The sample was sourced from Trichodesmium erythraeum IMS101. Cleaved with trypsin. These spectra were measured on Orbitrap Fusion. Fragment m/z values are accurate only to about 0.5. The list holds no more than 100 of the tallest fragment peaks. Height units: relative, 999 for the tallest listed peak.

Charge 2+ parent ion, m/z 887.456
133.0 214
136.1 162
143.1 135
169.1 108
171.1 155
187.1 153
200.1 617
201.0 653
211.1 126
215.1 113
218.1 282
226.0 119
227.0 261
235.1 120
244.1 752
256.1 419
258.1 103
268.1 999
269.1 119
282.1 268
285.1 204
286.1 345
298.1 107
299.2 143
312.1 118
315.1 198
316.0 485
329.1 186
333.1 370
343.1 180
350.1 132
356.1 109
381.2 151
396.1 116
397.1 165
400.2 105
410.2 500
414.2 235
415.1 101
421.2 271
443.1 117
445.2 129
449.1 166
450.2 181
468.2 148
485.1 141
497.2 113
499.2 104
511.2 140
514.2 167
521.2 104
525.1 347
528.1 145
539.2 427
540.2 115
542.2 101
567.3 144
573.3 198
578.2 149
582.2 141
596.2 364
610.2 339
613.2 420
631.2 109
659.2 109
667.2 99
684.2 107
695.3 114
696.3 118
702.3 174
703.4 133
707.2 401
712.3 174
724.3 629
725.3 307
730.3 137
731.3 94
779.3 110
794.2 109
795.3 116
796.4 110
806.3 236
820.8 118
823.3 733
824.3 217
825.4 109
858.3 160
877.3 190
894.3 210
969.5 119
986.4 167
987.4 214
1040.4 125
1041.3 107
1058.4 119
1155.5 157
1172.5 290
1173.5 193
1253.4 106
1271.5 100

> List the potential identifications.
VSVYPLAQEANVAVDQA [99%]

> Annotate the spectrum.
218.1 y2; 333.1 y3; 187.1 b2; 286.1 b3; 449.1 b4; 659.2 b6; 730.3 b7; 858.3 b8; 987.4 b9; 1058.4 b10; 1172.5 b11; 1271.5 b12; 200.1 y2-H2O; 315.1 y3-H2O; 414.2 y4-H2O; 169.1 b2-H2O; 268.1 b3-H2O; 528.1 b5-H2O; 712.3 b7-H2O; 969.5 b9-H2O; 1155.5 b11-NH3; 258.1 a3; 421.2 a4; 631.2 a6; 702.3 a7; 136.1 Imm-Y; 1173.5 b11 isotope

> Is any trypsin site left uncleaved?
None were missed.

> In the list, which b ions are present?
b2, b3, b4, b6, b7, b8, b9, b10, b11 and b12.